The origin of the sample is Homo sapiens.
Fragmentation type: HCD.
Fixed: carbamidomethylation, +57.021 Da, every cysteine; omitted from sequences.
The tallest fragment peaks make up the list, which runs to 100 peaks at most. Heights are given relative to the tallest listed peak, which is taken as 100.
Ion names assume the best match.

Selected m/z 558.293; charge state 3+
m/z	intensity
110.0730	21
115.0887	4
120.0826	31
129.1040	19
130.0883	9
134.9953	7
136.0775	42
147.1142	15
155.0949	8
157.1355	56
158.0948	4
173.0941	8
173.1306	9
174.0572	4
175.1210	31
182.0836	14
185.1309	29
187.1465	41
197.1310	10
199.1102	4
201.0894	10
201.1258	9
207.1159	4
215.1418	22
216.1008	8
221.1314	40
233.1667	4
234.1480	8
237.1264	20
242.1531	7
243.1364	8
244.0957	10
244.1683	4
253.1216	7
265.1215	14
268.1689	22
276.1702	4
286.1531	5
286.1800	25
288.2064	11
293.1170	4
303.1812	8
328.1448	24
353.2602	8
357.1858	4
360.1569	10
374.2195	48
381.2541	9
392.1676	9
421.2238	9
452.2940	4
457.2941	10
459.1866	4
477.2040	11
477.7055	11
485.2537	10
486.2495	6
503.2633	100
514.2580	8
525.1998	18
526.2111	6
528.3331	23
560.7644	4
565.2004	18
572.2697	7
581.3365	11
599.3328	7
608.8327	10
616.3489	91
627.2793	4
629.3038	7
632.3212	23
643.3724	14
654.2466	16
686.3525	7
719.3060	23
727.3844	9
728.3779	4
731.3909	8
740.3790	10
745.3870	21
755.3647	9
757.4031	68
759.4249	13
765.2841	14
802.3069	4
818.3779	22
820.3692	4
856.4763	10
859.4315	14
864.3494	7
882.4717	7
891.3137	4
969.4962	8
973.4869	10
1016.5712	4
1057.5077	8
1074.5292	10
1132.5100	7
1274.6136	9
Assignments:
175.1210 y1
303.1812 y2
374.2195 y3
503.2633 y4
616.3489 y5
745.3870 y6
859.4315 y7
973.4869 y8
1074.5292 y9
1274.6136 y11
185.1309 b2
286.1800 b3
158.0948 y1-NH3
286.1531 y2-NH3
485.2537 y4-H2O
727.3844 y6-H2O
268.1689 b3-H2O
381.2541 b4-H2O
452.2940 b5-H2O
581.3365 b6-H2O
157.1355 a2
459.1866 int(ETNN)
Possible sequences:
- ALTIAETNNELEAQR	0.99
Modifications: none; Calculated monoisotopic mass: 1671.8428 Da; Share of listed intensity explained: 36%; Taxon: Homo sapiens; Measured neutral mass: 1671.857 Da; Stretches of unproven order: A1-L2, A5-E6